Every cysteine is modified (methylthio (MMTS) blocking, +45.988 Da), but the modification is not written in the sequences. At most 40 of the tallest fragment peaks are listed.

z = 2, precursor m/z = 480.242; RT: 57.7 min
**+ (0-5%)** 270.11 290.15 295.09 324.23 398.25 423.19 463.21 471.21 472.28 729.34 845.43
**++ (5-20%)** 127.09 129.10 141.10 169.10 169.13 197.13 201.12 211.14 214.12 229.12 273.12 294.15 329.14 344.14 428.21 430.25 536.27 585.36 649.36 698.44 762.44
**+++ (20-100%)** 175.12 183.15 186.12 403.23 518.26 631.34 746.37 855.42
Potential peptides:
- NVDIDLDR - 0.99
Elemental formula: C39H66N12O16 | Calculated mass: 958.4720 Da | Cleavages seen: 7 of 7 | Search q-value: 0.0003 | Protein match: Uncharacterized protein (AXG93_1847s1050, A0A176VFG5) | Residues: 55-62 | Species: Marchantia polymorpha | Observed mass: 958.469 Da
Matched peaks:
* 746.37 = y6
* 186.12 = a2
* 175.12 = y1
* 631.34 = y5
* 403.23 = y3
* 518.26 = y4
* 214.12 = b2
* 344.14 = internal DID
* 201.12 = internal DI-CO
* 229.12 = internal DI
* 329.14 = b3
* 273.12 = y2-NH3
* 845.43 = y7
* 290.15 = y2
* 729.34 = y6-NH3
Likely interfering peptide: VPIIIEM(ox)K, charge 2, m/z 479.79; its peaks: b2 197.13, y2 294.15, y3 423.19, y4 536.27, y5 649.36, y6 762.44

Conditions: In terms of species, the sample is from Marchantia polymorpha. For digestion, trypsin was used. Fragmentation: HCD; instrument: Orbitrap Exploris 480.